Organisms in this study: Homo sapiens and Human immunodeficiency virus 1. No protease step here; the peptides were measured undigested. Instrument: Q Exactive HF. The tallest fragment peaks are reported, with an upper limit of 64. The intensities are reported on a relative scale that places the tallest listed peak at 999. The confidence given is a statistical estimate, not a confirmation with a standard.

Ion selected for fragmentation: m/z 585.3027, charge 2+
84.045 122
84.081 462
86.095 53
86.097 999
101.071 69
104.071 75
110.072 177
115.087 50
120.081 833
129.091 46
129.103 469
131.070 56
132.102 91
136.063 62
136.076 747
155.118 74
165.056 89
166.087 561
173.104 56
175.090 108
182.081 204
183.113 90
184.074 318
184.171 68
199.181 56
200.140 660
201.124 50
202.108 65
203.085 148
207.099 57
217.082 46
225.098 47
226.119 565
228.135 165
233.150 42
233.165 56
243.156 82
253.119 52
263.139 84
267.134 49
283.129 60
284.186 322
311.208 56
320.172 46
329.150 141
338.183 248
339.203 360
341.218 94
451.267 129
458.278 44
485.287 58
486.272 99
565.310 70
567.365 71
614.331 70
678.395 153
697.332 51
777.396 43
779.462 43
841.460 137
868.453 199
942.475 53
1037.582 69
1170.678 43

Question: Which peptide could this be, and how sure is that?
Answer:
#1 NILSHIYYF: firm

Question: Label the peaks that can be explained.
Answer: {"86.097": "imm(L/I)", "110.072": "imm(H)", "120.081": "imm(F)", "136.076": "imm(Y)", "166.087": "y1", "183.113": "internal LS-H2O", "200.140": "a2", "201.124": "internal LS", "225.098": "internal SH", "228.135": "b2", "320.172": "internal LSH-H2O", "329.150": "y2", "338.183": "internal LSH", "341.218": "b3", "451.267": "internal ILSH", "565.310": "b5", "678.395": "b6", "841.460": "b7", "942.475": "y7"}

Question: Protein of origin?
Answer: DNA repair protein RAD51 homolog 3 (RAD51C, O43502, Homo sapiens), residues 203 to 211.

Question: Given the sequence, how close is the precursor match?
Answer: Compared with the calculated m/z (585.3031), the error amounts to -0.7 ppm.

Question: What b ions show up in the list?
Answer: b2, b3, b5, b6 and b7.

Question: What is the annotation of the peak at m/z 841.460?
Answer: The ion b7 gives the peak at m/z 841.460; it corresponds to the first 7 residues (NILSHIY), charge 1+.